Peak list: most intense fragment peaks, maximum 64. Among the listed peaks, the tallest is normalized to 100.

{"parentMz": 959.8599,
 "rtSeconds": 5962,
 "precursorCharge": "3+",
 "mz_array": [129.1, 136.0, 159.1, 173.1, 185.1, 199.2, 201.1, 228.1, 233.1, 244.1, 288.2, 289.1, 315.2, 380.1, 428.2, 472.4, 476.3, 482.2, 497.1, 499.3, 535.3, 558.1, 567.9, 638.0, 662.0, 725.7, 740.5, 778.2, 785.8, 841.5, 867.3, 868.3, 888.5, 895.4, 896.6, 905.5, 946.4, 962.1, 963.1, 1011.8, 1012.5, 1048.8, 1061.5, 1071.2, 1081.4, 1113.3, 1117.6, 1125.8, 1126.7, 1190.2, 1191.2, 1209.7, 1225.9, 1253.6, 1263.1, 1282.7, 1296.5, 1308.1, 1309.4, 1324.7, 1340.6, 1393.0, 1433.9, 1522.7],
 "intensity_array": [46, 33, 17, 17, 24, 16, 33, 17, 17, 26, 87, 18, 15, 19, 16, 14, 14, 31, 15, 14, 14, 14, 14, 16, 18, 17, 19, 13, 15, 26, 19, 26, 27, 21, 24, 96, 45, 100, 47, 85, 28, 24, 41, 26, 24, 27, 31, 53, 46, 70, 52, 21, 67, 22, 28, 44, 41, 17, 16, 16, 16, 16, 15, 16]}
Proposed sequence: LSINAEEVVLGDLVEVKGGDRIPADLR
Chance of being right: 99%
Modifications: none
Calculated monoisotopic mass: 2876.5607 Da
Share of listed intensity explained: 38%
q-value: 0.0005
Precursor neutral mass: 2876.558 Da
Order not fixed by the main ion series: L1-S2, V9-E15, V16-G18, G19-D25, L26-R27
Fragment annotation: 962.1 y18^2 or b19^2; 288.2 y2; 1011.8 y19^2; 1190.2 y22^2; 1225.9 y23^2; 1125.8 y21^2; 1282.7 y24^2; 1296.5 y12; 1061.5 y20^2; 201.1 b2; 482.2 b5-NH3; 1012.5 y9; 173.1 a2; 428.2 b4; 499.3 b5

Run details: Source organism: Xenopus laevis. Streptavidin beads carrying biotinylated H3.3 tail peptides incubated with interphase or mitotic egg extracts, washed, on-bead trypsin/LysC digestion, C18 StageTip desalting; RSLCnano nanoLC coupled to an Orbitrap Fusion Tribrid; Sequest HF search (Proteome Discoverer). The sample: material: egg extract; extract: biotinylated H3.3 N-terminal tail peptide pull-down, streptavidin beads. Enzyme: trypsin. Precursors were fragmented using HCD. The fragment scans are low resolution (about ±0.5 m/z).